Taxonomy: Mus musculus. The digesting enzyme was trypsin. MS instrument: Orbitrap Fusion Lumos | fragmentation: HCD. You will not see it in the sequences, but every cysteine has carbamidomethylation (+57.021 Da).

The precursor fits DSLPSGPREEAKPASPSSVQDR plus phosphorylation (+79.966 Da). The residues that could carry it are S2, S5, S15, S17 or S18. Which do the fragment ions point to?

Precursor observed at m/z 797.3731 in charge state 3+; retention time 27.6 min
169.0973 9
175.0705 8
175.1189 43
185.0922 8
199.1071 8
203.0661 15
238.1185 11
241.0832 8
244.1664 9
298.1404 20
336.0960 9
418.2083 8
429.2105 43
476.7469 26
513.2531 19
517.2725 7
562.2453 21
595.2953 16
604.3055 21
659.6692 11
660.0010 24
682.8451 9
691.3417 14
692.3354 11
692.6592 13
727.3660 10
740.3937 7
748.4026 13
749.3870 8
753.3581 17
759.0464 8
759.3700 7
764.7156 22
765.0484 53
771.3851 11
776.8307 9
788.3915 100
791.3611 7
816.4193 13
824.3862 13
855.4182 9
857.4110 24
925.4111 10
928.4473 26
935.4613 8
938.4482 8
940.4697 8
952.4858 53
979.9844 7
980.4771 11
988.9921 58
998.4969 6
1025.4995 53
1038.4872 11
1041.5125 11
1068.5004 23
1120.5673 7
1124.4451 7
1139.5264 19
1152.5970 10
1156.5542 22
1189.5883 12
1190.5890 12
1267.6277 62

Compatible with y6 at 691.3417 and y7 at 788.3915: S15. Not compatible: S17. On the basis of y5 at 604.3055, y6 at 691.3417 and y7 at 788.3915, the site that fits is S15, not S18. Checked against y10 2+ at 562.2453, b10 at 1068.5004 and b12 at 1267.6277: S15 fits, no fit for S5. Result: site S15, DSLPSGPREEAKPAS[Phospho]PSSVQDR.

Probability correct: 99%
Marked peaks: y1 (175.12), y3 (418.21), y4 (517.27), y5 (604.31), y6 (691.34), y7 (788.39), y10 2+ (562.25), b2 (203.07), b10 (1068.50), b11 (1139.53), b12 (1267.63), b13 2+ (682.85), y8-H3PO4 (857.41), y8-H3PO4 2+ (429.21), y9-H3PO4 (928.45), y10-H3PO4 (1025.50), y10-H3PO4 2+ (513.25), y18-H3PO4 2+ (940.47), y19-H3PO4 2+ (988.99), b3-H2O (298.14), a2 (175.07), prec-H3PO4 3+ (764.72), prec-H2O 3+ (791.36), PA internal (169.10), PS internal (185.09), PAS[Phospho] internal (336.10), prec-H3PO4 3+ isotope (765.05)